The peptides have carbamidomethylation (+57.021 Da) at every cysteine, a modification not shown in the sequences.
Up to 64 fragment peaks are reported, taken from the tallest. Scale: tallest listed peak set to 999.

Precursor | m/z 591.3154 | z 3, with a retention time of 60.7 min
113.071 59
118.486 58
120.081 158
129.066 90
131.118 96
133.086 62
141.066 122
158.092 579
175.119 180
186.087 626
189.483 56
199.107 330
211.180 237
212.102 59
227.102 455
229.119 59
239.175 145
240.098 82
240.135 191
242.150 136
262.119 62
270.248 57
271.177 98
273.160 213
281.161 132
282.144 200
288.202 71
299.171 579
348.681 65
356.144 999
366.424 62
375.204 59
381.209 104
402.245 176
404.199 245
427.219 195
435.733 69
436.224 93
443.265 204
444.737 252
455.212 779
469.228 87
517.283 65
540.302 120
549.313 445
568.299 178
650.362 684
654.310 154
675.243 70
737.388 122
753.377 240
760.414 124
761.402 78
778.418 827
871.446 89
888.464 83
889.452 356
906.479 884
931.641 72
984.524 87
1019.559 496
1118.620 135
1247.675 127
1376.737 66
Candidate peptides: {"NALPEEVIQQTFNLR": 0.99}
Modified residues: none
Precursor mass error: -1.2 ppm
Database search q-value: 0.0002
Protein match: Glycinin G3 (GY3, P11828)
Species: Glycine max
Measured neutral mass: 1770.924 Da
Termini: one end was not made by the enzyme
Order taken from the database: N1-A2, P4-E5
Assigned peaks:
113.071 59 unknown
118.486 58 unknown
120.081 158 immonium F
129.066 90 unknown
131.118 96 unknown
133.086 62 unknown
141.066 122 unknown
158.092 579 a2
175.119 180 y1
186.087 626 b2
189.483 56 unknown
199.107 330 PE-CO internal
211.180 237 unknown
212.102 59 unknown
227.102 455 PE internal
229.119 59 EV internal
239.175 145 unknown
240.098 82 unknown
240.135 191 unknown
242.150 136 IQ internal
262.119 62 FN internal
270.248 57 unknown
271.177 98 a3
273.160 213 unknown
281.161 132 b3-H2O
282.144 200 b3-NH3
288.202 71 y2
299.171 579 b3
348.681 65 unknown
356.144 999 PEE internal
366.424 62 unknown
375.204 59 FNL internal
381.209 104 unknown
402.245 176 y3
404.199 245 unknown
427.219 195 unknown
435.733 69 unknown
436.224 93 unknown
443.265 204 unknown
444.737 252 y7-H2O++
455.212 779 PEEV internal
469.228 87 LPEE internal
517.283 65 unknown
540.302 120 unknown
549.313 445 y4
568.299 178 PEEVI internal
650.362 684 y5
654.310 154 b6
675.243 70 unknown
737.388 122 y12++
753.377 240 b7
760.414 124 y6-H2O
761.402 78 unknown
778.418 827 y6
871.446 89 unknown
888.464 83 y7-H2O
889.452 356 y7-NH3
906.479 884 y7
931.641 72 unknown
984.524 87 unknown
1019.559 496 y8
1118.620 135 y9
1247.675 127 y10
1376.737 66 unknown

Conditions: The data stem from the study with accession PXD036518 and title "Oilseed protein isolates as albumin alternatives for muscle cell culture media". Conditions of this sample: organism: Glycine max; material: soybean protein isolate; extract: alkaline extraction, acid precipitation, soluble at pH 7.2, ultrafiltration 3 kDa. The digestion used trypsin. MS/MS on Orbitrap Exploris 480, fragmentation by HCD.